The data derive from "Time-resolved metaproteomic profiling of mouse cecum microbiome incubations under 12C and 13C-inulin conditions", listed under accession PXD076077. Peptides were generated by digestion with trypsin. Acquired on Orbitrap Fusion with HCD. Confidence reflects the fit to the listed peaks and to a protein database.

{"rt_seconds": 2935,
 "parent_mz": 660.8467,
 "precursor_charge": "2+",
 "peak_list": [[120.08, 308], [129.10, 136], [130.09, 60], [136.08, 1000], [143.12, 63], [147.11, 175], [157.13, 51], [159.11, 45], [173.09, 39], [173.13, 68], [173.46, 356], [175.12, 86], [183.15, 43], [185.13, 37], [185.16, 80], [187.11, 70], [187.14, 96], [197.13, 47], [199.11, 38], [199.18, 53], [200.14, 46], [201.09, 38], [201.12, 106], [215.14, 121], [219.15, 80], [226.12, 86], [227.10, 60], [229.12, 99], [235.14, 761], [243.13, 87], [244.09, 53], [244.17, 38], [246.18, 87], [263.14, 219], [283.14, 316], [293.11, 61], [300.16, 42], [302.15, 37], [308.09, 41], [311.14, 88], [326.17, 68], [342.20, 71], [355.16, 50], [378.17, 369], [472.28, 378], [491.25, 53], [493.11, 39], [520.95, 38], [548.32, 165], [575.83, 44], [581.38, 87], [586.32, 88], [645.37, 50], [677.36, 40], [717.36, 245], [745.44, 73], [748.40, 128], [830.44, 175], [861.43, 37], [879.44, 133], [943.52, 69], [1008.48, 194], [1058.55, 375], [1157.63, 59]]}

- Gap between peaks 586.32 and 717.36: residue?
  The observed gap, 131.04, agrees with the residue mass of methionine (M), 131.04.

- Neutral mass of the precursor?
  Neutral mass = 2 × (m/z − 1.00728) = 1319.679 Da.

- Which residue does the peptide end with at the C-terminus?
  K (lysine).

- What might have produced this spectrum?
  YVDLIMNPEVK (high, 99%)

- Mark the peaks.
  [(129.10, "y1-H2O"), (130.09, "y1-NH3"), (136.08, "imm(Y)"), (147.11, "y1"), (199.11, "int PE-CO"), (201.12, "int DL-CO"), (227.10, "int PE"), (229.12, "int DL"), (235.14, "a2"), (246.18, "y2"), (263.14, "b2"), (326.17, "int PEV"), (342.20, "int DLI"), (378.17, "b3"), (472.28, "y4"), (491.25, "b4"), (586.32, "y5"), (717.36, "y6"), (830.44, "y7"), (943.52, "y8"), (1058.55, "y9"), (1157.63, "y10")]

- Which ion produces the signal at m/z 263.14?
  m/z 263.14 is b2: the first 2 residues (YV), charge 1+.

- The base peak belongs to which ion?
  m/z 136.08 is identified as imm(Y), representing the immonium ion of tyrosine.